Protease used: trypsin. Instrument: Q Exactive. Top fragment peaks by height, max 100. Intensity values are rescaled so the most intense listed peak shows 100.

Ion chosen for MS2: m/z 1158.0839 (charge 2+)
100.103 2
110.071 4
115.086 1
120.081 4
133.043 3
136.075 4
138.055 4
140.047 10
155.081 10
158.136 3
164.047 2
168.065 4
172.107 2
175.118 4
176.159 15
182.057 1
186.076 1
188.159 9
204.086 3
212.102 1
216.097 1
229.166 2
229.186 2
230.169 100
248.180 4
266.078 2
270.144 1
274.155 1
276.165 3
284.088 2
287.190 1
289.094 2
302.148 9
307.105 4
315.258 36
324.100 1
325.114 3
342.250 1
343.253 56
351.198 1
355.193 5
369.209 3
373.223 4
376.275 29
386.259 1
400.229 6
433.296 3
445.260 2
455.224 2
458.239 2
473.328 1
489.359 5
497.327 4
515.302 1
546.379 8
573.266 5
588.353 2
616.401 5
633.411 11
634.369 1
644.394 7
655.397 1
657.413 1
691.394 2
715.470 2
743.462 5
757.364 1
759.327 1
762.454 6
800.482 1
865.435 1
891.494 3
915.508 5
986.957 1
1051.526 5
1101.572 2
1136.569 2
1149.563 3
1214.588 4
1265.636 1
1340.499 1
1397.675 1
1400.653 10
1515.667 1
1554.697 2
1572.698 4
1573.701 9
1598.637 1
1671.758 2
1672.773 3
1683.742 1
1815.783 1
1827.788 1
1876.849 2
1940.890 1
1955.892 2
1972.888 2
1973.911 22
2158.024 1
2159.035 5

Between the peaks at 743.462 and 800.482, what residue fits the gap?
The observed gap, 57.020, agrees with the residue mass of glycine (G), 57.021.

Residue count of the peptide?
Number of residues: 17.

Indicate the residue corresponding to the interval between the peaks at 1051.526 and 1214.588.
Observed 163.062, residue mass 163.063, matched to tyrosine (Y).

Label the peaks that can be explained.
y1 +K(+229.16) 376.275; y2 +I 489.359; y3 +G 546.379; y4 +S 633.411; y5 +E 762.454; y6 +E 891.494; y7 +C(+57.02) 1051.526; y8 +Y 1214.588; y10 +GE 1400.653; y11 +D 1515.667; y12 +G 1572.698; y13 +V 1671.758; y16^2+ +PGF 986.957; b1 +(+229.16)-L 343.253; b3 +PG 497.327; b4 +F 644.394; b5 +V 743.462; b6 +G 800.482; b7 +D 915.508; b9 +GE 1101.572; y12-18 1554.697; y16-17 1955.892; a1 315.258; a4 616.401; a5 715.470; p-17^2+ 1149.563; internal PG 155.081; internal PGF 302.148; internal YC(+57.02) 324.100; internal PGFVG 458.239; internal PGFVGD 573.266; imm(F) 120.081; imm(C(cam)) 133.043; imm(Y) 136.075; cleaved tag 230.169

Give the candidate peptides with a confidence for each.
1) (+229.16)-LPGFVGDGEYC(+57.02)EESGIK(+229.16) [99%]